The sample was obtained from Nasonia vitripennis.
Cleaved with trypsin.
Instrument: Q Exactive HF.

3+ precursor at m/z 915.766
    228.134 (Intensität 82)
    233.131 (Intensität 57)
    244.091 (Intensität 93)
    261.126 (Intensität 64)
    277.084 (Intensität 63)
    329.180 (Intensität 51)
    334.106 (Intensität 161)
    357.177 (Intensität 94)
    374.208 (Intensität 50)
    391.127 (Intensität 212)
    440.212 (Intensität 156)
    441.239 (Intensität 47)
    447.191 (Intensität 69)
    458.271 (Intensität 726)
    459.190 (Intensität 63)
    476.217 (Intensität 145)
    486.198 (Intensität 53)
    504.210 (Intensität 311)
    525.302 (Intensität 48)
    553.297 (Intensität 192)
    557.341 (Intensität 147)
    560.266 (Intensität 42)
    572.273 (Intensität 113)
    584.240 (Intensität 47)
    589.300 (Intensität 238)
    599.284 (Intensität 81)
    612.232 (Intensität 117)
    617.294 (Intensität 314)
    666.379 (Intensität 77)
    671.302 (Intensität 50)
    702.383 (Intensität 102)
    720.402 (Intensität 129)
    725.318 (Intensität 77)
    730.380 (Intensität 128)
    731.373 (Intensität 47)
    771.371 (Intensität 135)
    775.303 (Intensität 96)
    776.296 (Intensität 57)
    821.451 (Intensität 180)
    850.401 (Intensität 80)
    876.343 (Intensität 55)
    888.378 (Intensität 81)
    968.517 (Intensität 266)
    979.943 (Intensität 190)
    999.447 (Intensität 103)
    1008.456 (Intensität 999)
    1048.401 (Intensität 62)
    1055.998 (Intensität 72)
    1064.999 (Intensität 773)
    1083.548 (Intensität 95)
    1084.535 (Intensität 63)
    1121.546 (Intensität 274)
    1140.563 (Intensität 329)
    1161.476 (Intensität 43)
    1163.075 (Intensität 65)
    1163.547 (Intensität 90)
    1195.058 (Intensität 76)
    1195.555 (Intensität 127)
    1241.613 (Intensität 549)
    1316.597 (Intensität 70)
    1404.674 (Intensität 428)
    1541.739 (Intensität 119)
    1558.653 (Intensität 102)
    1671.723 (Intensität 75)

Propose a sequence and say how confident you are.
IGGEM(+15.99)ILGGSDSAHYTGDFTYVPVSR (99%)

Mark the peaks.
y4: 458.271
y5: 557.341
y6: 720.402
y7: 821.451
y8: 968.517
y9: 1083.548
y10: 1140.563
y11: 1241.613
y12: 1404.674
y13: 1541.739
y13^2+: 771.371
y15^2+: 850.401
y18^2+: 979.943
y19^2+: 1008.456
y20^2+: 1064.999
y21^2+: 1121.546
y22^2+: 1195.058
y25^2+: 1316.597
b3: 228.134
b4: 357.177
b5: 504.210
b6: 617.294
b7: 730.380
b14^2+: 671.302
y4-NH3: 441.239
y19-H2O^2+: 999.447
y20-H2O^2+: 1055.998
b5-CH4SO: 440.212
b5-H2O: 486.198
b6-CH4SO: 553.297
b6-H2O: 599.284
b7-CH4SO: 666.379
a4: 329.180
a5: 476.217
a6: 589.300
a7: 702.383
internal M(+15.99)I-CO: 233.131
internal GGE: 244.091
internal M(+15.99)I: 261.126
internal EM(+15.99): 277.084
internal GEM(+15.99): 334.106
internal M(+15.99)IL: 374.208
internal GGEM(+15.99): 391.127
internal GEM(+15.99)I: 447.191
y22^2+ M+1: 1195.555

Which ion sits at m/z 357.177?
The ion observed at m/z 357.177 is b4. It represents the first 4 residues (IGGE), charge 1+.

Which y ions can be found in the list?
y4, y5, y6, y7, y8, y9, y10, y11, y12, y13, y15, y18, y19, y20, y21, y22 and y25.